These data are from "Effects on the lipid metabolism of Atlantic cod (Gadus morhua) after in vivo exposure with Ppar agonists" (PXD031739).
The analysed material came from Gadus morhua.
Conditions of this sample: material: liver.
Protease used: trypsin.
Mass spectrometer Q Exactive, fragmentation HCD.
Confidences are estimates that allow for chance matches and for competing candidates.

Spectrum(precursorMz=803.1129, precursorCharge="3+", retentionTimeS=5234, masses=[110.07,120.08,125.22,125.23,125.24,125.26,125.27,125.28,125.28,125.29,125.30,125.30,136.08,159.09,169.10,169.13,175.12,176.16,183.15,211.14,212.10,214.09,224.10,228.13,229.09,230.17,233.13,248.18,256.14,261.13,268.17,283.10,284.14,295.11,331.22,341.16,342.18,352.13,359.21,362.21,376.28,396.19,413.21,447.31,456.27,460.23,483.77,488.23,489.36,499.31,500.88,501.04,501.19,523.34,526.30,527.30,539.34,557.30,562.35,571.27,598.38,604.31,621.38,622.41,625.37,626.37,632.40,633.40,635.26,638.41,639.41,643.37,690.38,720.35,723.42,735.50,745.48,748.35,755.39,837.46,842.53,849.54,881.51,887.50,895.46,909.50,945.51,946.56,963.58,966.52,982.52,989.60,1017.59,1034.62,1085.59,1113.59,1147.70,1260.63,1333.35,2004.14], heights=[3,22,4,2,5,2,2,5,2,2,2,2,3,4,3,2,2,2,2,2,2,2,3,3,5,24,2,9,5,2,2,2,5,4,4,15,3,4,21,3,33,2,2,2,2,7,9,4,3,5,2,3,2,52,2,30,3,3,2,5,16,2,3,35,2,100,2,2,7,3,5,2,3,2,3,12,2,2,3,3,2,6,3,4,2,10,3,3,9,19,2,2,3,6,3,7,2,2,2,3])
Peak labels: 376.28 [y1], 523.34 [y2], 622.41 [y3], 735.50 [y4], 849.54 [y5], 963.58 [y6], 1034.62 [y7], 1147.70 [y8], 359.21 [b1], 456.27 [b2], 527.30 [b3], 626.37 [b4], 723.42 [b5], 909.50 [b6], 966.52 [b7], 1113.59 [b8], 1260.63 [b9], 946.56 [y6-NH3], 1017.59 [y7-NH3], 331.22 [a1], 499.31 [a3], 598.38 [a4], 881.51 [a6], 1085.59 [a8], 169.10 [PA internal], 228.13 [NL internal], 229.09 [NN internal], 233.13 [M[+15.9949]L-CO internal], 256.14 [PW-CO internal], 261.13 [M[+15.9949]L internal], 268.17 [PAV internal], 284.14 [PW internal], 295.11 [FM[+15.9949] internal], 341.16 [PWG internal], 342.18 [NNL internal], 352.13 [GFM[+15.9949] internal], 413.21 [LANN internal], 488.23 [PWGF internal], 635.26 [PWGFM[+15.9949] internal], 748.35 [PWGFM[+15.9949]L internal], 120.08 [immonium F], 159.09 [immonium W], 230.17 [intact tag]
Candidates, best first:
#1 [+229.1629]-EPAVPWGFM[+15.9949]LANNLVFK[+229.1629], 99%
PTMs: a TMT 6/10/11-plex tag on the N-terminus, oxidation on M9 and a TMT 6/10/11-plex tag on K17 | Molecular formula: C109[13C]8H177N23[15N]2O27S | Mass error: -0.3 ppm | Cleavages seen: 16 of 16 | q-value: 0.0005